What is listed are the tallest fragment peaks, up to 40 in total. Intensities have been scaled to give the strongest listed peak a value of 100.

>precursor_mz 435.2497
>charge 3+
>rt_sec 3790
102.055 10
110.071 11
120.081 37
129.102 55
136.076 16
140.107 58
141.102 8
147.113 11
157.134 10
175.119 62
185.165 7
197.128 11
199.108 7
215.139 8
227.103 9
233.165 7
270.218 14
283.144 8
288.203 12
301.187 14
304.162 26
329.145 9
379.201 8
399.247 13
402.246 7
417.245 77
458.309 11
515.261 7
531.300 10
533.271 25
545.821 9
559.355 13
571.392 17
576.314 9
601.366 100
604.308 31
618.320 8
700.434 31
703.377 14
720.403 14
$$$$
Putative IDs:
* KFAADAVK[+56.0262]LER | very likely
PTMs: propionylation on K8
Molecular formula: C59H98N16O17
Monoisotopic mass: 1302.7296 Da
Intensity explained: 55%
Bonds covered: 6 of 10
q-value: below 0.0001
Source protein: Transaldolase (TALDO1, P37837)
Protein's organism: Homo sapiens
Residues whose order the peaks leave open: K1-D5
Annotation: 175.119 y1, 304.162 y2, 417.245 y3, 601.366 y4, 301.187 y4++, 700.434 y5, 533.271 b5, 604.308 b6, 703.377 b7, 515.261 b5-H2O, 576.314 a6, 329.145 AADA internal, 102.055 Imm-E, 120.081 Imm-F

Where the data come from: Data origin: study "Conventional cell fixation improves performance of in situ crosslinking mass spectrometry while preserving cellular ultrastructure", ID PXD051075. Species listed for the study: Escherichia coli and Homo sapiens. Sample details: strain: A549; material: cells; treatment: no fixation; dose: 1 mM labeling reagent; time: 30 min labeling; medium: Ham's F-12K with 10% FBS. Digest: trypsin. Spectra were acquired by HCD fragmentation; the instrument was Orbitrap Eclipse.